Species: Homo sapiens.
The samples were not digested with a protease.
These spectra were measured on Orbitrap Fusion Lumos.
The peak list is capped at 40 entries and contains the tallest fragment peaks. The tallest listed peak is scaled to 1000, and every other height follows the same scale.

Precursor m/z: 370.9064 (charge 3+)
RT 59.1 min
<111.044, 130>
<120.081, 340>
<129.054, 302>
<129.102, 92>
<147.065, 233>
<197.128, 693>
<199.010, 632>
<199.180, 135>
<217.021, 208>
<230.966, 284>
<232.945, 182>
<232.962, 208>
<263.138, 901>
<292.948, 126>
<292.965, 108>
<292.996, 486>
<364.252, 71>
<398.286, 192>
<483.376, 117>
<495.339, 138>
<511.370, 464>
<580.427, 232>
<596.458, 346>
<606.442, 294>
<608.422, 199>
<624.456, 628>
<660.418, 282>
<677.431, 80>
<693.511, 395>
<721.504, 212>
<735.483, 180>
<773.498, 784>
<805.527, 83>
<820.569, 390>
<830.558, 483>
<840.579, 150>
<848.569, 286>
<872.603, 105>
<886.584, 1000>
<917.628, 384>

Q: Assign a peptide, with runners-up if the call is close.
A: [Gln->pyro-Glu]-QLLLRKLPF - 0.99

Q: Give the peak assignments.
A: F immonium = 120.081; a2 = 197.128; y2 = 263.138; internal-LRK = 398.286; internal-RKLP = 495.339; internal-LLRK = 511.370; y5 = 660.418; b6 = 735.483; y6 = 773.498; a7 = 820.569; b7-H2O = 830.558; b7 = 848.569; y7 = 886.584

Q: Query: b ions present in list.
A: b6 and b7.

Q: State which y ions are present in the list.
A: y2, y5, y6 and y7.

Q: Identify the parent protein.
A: Histone H3.Y (H3Y1, P0DPK2), residues 60 to 68 (shared; other genes: 1).

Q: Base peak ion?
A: The peak at m/z 886.584 is the ion y7, which here means the last 7 residues (LLRKLPF), charge 1+.